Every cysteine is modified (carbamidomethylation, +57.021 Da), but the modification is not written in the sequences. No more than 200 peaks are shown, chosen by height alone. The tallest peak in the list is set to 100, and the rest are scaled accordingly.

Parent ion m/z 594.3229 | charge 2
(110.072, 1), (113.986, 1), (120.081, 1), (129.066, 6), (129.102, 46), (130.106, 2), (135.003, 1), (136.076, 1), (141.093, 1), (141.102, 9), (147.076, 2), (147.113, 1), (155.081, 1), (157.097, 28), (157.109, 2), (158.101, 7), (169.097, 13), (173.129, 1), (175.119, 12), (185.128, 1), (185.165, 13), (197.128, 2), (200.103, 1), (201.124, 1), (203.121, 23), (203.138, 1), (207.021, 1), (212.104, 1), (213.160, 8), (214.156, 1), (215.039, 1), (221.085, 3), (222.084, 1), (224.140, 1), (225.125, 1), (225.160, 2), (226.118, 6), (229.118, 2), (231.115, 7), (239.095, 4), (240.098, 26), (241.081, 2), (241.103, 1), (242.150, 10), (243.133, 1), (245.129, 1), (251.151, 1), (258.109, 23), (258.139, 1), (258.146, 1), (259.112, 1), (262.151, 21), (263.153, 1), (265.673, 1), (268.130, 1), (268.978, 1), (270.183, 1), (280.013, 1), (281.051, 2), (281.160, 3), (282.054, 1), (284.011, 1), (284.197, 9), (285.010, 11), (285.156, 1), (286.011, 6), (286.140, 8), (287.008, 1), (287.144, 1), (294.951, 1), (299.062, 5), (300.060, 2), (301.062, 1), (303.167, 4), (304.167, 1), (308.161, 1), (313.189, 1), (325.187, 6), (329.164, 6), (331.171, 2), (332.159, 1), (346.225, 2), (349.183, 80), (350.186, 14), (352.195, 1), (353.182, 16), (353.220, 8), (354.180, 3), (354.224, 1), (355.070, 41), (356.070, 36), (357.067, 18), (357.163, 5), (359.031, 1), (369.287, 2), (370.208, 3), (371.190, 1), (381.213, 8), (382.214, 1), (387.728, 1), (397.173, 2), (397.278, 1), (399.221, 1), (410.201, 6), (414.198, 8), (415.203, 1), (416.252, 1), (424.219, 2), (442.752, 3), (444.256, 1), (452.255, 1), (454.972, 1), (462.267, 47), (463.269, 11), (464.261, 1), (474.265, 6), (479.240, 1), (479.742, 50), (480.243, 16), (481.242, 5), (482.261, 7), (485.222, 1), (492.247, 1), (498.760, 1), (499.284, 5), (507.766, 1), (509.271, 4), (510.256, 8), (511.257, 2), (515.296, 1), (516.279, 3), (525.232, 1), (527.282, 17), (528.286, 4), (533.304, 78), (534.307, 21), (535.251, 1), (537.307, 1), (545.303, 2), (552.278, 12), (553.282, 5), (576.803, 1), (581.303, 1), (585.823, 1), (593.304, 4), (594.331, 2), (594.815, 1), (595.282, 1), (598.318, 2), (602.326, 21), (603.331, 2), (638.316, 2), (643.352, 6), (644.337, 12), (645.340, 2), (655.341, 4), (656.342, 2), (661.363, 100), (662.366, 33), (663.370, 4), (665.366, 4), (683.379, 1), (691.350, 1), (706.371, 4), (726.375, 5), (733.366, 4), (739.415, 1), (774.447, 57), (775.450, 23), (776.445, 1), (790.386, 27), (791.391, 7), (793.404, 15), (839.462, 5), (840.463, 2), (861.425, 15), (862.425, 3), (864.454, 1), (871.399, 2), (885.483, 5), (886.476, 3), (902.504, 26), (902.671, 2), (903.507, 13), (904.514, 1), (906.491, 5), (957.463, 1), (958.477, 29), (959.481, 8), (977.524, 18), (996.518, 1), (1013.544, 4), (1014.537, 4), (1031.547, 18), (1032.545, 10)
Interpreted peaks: 175.119 [y1 +R] | 262.151 [y2 +S] | 349.183 [y3 +S] | 462.267 [y4 +L] | 533.304 [y5 +A] | 661.363 [y6 +Q] | 774.447 [y7 +L] | 387.728 [y7^2] | 902.504 [y8 +Q] | 1031.547 [y9 +E] | 516.279 [y9^2] | 157.097 [b2 +GV] | 286.140 [b3 +E] | 414.198 [b4 +Q] | 527.282 [b5 +L] | 655.341 [b6 +Q] | 726.375 [b7 +A] | 839.462 [b8 +L] | 157.109 [y1-H2O] | 331.171 [y3-H2O] | 332.159 [y3-NH3] | 444.256 [y4-H2O] | 515.296 [y5-H2O] | 643.352 [y6-H2O] | 644.337 [y6-NH3] | 885.483 [y8-NH3] | 442.752 [y8-H2O^2] | 507.766 [y9-NH3^2] | 268.130 [b3-H2O] | 397.173 [b4-NH3] | 509.271 [b5-H2O] | 510.256 [b5-NH3] | 638.316 [b6-NH3] | 129.102 [a2] | 258.146 [a3] | 499.284 [a5] | 173.129 [LS-CO internal] | 185.128 [AL internal] | 200.103 [QA internal] | 201.124 [LS internal] | 214.156 [QL-CO internal] | 229.118 [VE internal] | 240.098 [EQ-H2O internal] | 242.150 [QL internal] | 258.109 [EQ internal] | 313.189 [LQA internal] | 353.182 [EQL-H2O internal] | 370.208 [QLQ internal] | 371.190 [EQL internal] | 130.106 [a2 13C] | 158.101 [b2 13C] | 241.103 [EQ-H2O internal 13C] | 259.112 [EQ internal 13C] | 263.153 [y2 13C] | 287.144 [b3 13C] | 350.186 [y3 13C] | 415.203 [b4 13C] | 463.269 [y4 13C] | 511.257 [b5-NH3 13C] | 528.286 [b5 13C] | 534.307 [y5 13C] | 645.340 [y6-NH3 13C] | 656.342 [b6 13C] | 662.366 [y6 13C] | 663.370 [y6 13C2] | 775.450 [y7 13C] | 840.463 [b8 13C] | 903.507 [y8 13C] | 904.514 [y8 13C2] | 1032.545 [y9 13C]
Putative IDs:
1. GVEQLQALSSR - near certain, 99%
Mods: none
Error: +0.5 ppm
Intensity explained: 58%
Protein match: Connector enhancer of kinase suppressor of ras 1 (CNKSR1, Q969H4)
Taxon: Homo sapiens
Measured neutral mass: 1186.631 Da
Order not shown by the fragments: G1-V2

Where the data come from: Taxon: Homo sapiens. Fragmentation by HCD.